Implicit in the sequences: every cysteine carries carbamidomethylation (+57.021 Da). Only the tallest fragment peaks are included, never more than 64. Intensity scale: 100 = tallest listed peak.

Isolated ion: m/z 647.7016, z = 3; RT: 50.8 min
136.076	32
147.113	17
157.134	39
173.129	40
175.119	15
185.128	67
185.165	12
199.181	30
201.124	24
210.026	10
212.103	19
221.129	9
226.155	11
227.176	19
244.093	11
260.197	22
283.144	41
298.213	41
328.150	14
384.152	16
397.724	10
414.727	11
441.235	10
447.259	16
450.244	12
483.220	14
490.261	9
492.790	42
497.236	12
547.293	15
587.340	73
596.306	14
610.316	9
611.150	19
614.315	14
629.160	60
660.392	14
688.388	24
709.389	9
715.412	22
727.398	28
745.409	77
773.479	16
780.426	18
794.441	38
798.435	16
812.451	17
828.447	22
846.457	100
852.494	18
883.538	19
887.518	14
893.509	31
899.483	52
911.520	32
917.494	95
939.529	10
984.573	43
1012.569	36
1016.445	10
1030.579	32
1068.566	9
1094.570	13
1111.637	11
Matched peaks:
ion	m/z
y1	147.113
a2	157.134
TV-CO internal	173.129
b2	185.128
II-CO internal	199.181
TV internal	201.124
II internal	227.176
DQ internal	244.093
y2	260.197
b3	298.213
PTE internal	328.150
y8-H2O²⁺	414.727
PTEL internal	441.235
y9-H2O²⁺	450.244
y5	587.340
y6	688.388
y7-H2O	727.398
y7	745.409
b8-H2O	794.441
b8	812.451
y8-H2O	828.447
y8	846.457
b9-H2O	893.509
y9-H2O	899.483
b9	911.520
y9	917.494
y10-H2O	1012.569
y10	1030.579
y11-H2O	1111.637
Best candidate: LAIIDQGTVIATGTPTELK, probability 99%
Modifications: none; Formula: C86H149N21O29; Intensity explained: 62%; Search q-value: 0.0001; From protein: ABC transporter (sll0759, Q55619); Taxon: Synechocystis sp.

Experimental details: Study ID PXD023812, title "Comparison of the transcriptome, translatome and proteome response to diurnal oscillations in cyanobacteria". organism=Synechocystis sp. PCC 6803 substr. GT-I. The study asks why oscillating transcription under day-night cycles does not translate into oscillating protein levels in cyanobacteria. Synechocystis sp. PCC 6803 was grown in a turbidostat photobioreactor under an artificial sinusoidal day-night light regime and sampled at five diurnal time points in duplicate. The runs are the shotgun proteomics layer of a transcriptome, translatome and proteome comparison. Experimental condition: strain: PCC 6803 substrain GT-I; material: cells; medium: BG-11; setting: turbidostat photobioreactor, artificial day-night light regime, 7% CO2. Protease: trypsin. Fragmentation by HCD; spectra measured on Q Exactive HF.